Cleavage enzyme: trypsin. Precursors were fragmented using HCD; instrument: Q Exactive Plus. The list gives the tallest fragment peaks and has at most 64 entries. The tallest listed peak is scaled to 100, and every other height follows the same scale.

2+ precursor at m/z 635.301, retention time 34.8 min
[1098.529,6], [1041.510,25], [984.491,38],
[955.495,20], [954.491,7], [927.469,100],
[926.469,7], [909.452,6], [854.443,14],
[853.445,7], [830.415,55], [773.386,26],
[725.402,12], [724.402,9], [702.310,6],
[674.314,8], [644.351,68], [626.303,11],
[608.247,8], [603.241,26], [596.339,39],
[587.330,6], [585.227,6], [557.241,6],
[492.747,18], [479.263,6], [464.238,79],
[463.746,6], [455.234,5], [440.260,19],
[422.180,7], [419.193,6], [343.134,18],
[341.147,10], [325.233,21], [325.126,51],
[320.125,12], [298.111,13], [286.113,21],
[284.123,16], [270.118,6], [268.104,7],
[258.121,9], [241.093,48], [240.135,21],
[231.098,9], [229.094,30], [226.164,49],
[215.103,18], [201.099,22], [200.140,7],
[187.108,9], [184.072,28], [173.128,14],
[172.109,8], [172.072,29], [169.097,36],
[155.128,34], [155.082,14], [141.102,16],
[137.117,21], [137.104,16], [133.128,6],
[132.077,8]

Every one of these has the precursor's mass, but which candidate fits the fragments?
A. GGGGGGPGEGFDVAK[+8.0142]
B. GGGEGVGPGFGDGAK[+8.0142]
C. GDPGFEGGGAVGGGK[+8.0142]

Selected: A, GGGGGGPGEGFDVAK[+8.0142].

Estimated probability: 0.99
Ions assigned: 927.469 (y9) | 464.238 (y9²⁺) | 644.351 (y6) | 830.415 (y8) | 325.126 (b6-H2O) | 226.164 (y2) | 984.491 (y10) | 155.128 (y1) | 229.094 (b4) | 172.072 (b3) | 773.386 (y7) | 603.241 (int. PGEGFD) | 1041.510 (y11) | 201.099 (a4) | 325.233 (y3) | 137.117 (y1-H2O) | 286.113 (b5) | 440.260 (y4) | 215.103 (int. DV) | 343.134 (b6) | 492.747 (y10²⁺) | 284.123 (int. PGE) | 155.082 (int. GP) | 320.125 (int. GFD) | 626.303 (parent-H2O²⁺) | 341.147 (int. GPGE) | 258.121 (a5) | 187.108 (int. DV-CO) | 608.247 (b9-H2O) | 268.104 (b5-H2O) | 422.180 (b7-H2O) | 587.330 (y5) | 1098.529 (y12) | 419.193 (int. GFDV) | 909.452 (y9-H2O) | 455.234 (y9-H2O²⁺)